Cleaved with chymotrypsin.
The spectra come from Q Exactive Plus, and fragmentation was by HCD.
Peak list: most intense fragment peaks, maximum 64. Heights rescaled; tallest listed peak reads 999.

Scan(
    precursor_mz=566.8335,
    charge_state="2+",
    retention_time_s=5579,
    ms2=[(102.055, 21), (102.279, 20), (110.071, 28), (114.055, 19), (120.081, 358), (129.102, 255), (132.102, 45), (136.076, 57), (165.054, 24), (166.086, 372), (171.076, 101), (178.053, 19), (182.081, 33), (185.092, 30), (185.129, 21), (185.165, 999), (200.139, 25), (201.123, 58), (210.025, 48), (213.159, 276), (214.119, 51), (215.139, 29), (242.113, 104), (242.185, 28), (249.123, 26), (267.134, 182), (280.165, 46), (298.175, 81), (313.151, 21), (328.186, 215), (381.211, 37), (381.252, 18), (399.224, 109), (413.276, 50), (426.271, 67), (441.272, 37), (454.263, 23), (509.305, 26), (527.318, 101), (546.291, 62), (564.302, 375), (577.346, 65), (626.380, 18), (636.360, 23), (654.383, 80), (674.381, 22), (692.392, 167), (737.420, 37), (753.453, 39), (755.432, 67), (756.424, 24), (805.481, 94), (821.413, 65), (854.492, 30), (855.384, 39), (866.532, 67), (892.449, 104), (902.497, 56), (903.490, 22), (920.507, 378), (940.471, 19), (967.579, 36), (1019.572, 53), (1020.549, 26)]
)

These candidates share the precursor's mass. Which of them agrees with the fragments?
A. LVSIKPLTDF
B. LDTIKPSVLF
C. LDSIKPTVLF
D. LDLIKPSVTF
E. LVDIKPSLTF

Candidate E. Ion types: b and y; matched: 6 for A, 5 for B, 6 for C, 5 for D and 13 for E.

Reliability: 0.99
What each peak is: {"immonium F": 120.081, "y1": 166.086, "internal PS": 185.092, "a2": 185.165, "internal SL": 201.123, "b2": 213.159, "internal LT": 215.139, "internal IK": 242.185, "y2-H2O": 249.123, "y2": 267.134, "internal PSL-H2O": 280.165, "internal PSL": 298.175, "b3": 328.186, "internal PSLT": 399.224, "a4": 413.276, "internal IKPS": 426.271, "b4": 441.272, "internal DIKP": 454.263, "y5-H2O": 546.291, "y5": 564.302, "y6-H2O": 674.381, "y6": 692.392, "b7": 753.453, "y7": 805.481, "b8": 866.532, "y8-H2O": 902.497, "y8-NH3": 903.490, "y8": 920.507, "b9": 967.579, "y9": 1019.572}